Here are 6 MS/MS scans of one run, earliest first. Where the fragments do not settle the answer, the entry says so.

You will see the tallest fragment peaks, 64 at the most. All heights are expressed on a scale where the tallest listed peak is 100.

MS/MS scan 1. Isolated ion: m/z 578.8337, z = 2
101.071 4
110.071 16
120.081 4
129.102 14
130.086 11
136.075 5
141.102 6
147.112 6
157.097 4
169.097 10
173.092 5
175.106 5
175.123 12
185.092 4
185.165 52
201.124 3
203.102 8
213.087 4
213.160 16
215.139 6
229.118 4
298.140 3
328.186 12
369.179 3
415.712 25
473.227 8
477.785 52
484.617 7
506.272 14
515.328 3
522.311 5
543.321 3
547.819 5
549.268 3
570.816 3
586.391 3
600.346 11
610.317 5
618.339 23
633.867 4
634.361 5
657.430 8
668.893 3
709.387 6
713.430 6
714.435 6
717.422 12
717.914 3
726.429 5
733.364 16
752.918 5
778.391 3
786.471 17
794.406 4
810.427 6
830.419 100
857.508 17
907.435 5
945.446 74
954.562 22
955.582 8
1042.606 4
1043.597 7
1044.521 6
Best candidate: TTPAEALQVVK 99%
Molecular formula: C51H89N13O17
Cleavages seen: 6 of 10
Protein's organism: Akkermansia muciniphila
Order not shown by the fragments: L7-V10
Fragment ions: y1 +K 147.112 | y5 586.391 | y6 +A 657.430 | y7 +E 786.471 | y8 +A 857.508 | y9 +P 954.562 | y9²⁺ 477.785 | b2 +TT 203.102 | y1-H2O 129.102 | y1-NH3 130.086 | b2-H2O 185.092 | b8-H2O 794.406 | a2 175.106 | internal PAE 298.140 | internal PAEA 369.179 | internal PAEALQ 610.317 | immonium Q 101.071
Probably co-isolated: LVDPDCQLVR (2+, m/z 579.30): b2 213.160 | b3 328.186 | y4 515.328 | y5 618.339 | y6 733.364 | y7 830.419 | y8 945.446

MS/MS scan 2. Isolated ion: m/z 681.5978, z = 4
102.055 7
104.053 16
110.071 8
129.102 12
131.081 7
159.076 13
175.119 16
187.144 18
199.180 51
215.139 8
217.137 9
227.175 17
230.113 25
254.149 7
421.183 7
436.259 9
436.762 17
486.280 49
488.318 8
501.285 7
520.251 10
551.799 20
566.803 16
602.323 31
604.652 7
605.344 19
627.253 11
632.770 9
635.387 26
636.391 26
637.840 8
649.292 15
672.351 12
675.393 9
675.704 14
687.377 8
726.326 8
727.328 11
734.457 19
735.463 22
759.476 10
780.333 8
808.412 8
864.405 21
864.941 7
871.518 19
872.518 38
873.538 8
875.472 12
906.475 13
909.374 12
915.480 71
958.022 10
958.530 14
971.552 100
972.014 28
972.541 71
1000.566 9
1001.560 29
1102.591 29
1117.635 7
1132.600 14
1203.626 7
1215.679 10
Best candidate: LLPDHAVEMETNGTIMPDTELLKR 90%
Molecular formula: C117H195N31O39S2
Cleavages seen: 8 of 23
Protein's organism: Akkermansia muciniphila
Order not shown by the fragments: P3-E8, M9-N12, G13-T14, P17-D18, T19-K23
Fragment ions: y1 +R 175.119 | y6 759.476 | y8 +PD 971.552 | y8²⁺ 486.280 | y9 +M 1102.591 | y9²⁺ 551.799 | y10 +I 1215.679 | y12²⁺ +GT 687.377 | b2 +LL 227.175 | b8 875.472 | a2 199.180 | internal PDHA 421.183 | internal PDHAV 520.251 | internal PDHAVE 649.292 | immonium E 102.055 | immonium M 104.053 | immonium H 110.071
Probably co-isolated: SAAMEHVFSIIR (2+, m/z 680.86): b2 159.076 | b3 230.113 | y4 488.318 | b6 627.253 | y5 635.387 | b7 726.326 | y6 734.457 | y7 871.518

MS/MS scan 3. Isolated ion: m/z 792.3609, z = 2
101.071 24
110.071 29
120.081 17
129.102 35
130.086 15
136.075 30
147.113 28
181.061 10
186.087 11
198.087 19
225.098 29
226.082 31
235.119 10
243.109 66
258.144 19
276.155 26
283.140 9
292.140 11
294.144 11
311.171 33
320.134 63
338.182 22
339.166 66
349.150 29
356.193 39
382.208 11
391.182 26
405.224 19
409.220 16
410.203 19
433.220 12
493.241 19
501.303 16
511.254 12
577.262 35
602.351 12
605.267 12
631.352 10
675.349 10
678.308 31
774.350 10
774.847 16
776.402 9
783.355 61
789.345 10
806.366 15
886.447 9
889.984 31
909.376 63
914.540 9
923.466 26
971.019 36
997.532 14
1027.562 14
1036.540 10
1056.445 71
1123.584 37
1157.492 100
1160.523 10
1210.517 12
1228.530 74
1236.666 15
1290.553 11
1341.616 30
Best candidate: QNLATFCQTWDEK 99%
Molecular formula: C69H102N18O23S
Cleavages seen: 11 of 12
Protein's organism: Akkermansia muciniphila
Order not shown by the fragments: Q1-N2
Fragment ions: y1 +K 147.113 | y2 +E 276.155 | y3 +D 391.182 | y4 +W 577.262 | y5 +T 678.308 | y6 +Q 806.366 | y7 +C 909.376 | y8 +F 1056.445 | y9 +T 1157.492 | y10 +A 1228.530 | y11 +L 1341.616 | b2 +QN 243.109 | b3 +L 356.193 | b6 +ATF 675.349 | y1-H2O 129.102 | y1-NH3 130.086 | y2-H2O 258.144 | y6-NH3 789.345 | y10-H2O 1210.517 | b2-H2O 225.098 | b2-NH3 226.082 | b3-H2O 338.182 | b3-NH3 339.166 | b4-H2O 409.220 | b4-NH3 410.203 | b5-NH3 511.254 | b11-H2O 1290.553 | a1 101.071 | precursor-H2O²⁺ 783.355 | immonium F 120.081

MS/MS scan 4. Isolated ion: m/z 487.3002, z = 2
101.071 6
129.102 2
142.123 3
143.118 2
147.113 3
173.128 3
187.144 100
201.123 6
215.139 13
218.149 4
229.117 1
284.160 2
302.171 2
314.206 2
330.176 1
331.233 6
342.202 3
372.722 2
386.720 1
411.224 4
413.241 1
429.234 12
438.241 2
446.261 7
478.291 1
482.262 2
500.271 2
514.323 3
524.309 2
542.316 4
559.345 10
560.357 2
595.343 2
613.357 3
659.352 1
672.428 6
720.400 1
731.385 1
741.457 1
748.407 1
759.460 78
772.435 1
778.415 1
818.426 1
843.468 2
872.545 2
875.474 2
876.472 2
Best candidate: TISLLDLAK 99%
Molecular formula: C44H80N10O14
Cleavages seen: 8 of 8
Protein's organism: Akkermansia muciniphila
Order not shown by the fragments: none
Fragment ions: y1 +K 147.113 | y2 +A 218.149 | y3 +L 331.233 | y4 +D 446.261 | y5 +L 559.345 | y6 +L 672.428 | y7 +S 759.460 | y8 +I 872.545 | b2 +TI 215.139 | b3 +S 302.171 | y1-H2O 129.102 | y2-NH3 201.123 | y3-NH3 314.206 | y4-NH3 429.234 | y5-NH3 542.316 | y7-H2O 741.457 | b3-H2O 284.160 | a2 187.144 | precursor-H2O²⁺ 478.291 | internal LD 229.117 | internal LLD 342.202 | internal LDLA 413.241

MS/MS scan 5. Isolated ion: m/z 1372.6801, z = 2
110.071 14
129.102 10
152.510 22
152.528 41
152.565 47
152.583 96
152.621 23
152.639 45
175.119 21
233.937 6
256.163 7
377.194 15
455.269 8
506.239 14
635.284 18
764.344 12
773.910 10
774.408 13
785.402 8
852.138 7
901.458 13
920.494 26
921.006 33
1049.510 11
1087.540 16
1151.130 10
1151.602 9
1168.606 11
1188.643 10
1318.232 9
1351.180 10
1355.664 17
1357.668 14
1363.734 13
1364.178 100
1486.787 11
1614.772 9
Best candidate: NALRVSMEMVQQGVNPLIEEEMAR 90%
Molecular formula: C114H194N34O38S3
Cleavages seen: 8 of 23
Protein's organism: Akkermansia muciniphila
Order not shown by the fragments: N1-R4, V5-E8, M9-Q12, G13-N15, P16-E19, M22-A23
Fragment ions: y1 +R 175.119 | y3 +MA 377.194 | y4 +E 506.239 | y5 +E 635.284 | y9 1087.540 | y12 +GVN 1357.668 | b4 455.269 | b8 901.458 | precursor-NH3²⁺ 1364.178

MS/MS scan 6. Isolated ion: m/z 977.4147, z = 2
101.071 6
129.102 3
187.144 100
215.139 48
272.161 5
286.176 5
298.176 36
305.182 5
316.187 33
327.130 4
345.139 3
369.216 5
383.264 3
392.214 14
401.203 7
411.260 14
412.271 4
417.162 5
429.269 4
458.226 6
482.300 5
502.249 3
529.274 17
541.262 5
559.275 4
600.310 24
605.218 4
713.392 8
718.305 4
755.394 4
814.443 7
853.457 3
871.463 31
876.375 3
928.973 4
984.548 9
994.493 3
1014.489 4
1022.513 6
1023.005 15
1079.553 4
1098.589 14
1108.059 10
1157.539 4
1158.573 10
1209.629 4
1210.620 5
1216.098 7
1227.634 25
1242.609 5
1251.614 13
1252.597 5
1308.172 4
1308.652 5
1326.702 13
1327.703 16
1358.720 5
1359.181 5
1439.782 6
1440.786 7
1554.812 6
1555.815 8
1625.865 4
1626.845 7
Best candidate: MMSGQFDFNDFLDQMK 60% / something unlisted 40%
Fragment ions: y9 1157.539 | y1-H2O 129.102 | immonium Q 101.071

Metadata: The sample analysed here came from Akkermansia muciniphila ATCC BAA-835. The sample: strain: MucT (ATCC BAA-835); material: cells; medium: basal medium; treatment: vehicle control; time: 21 h. The digestion used trypsin. MS/MS on Orbitrap Exploris 480, fragmentation by HCD.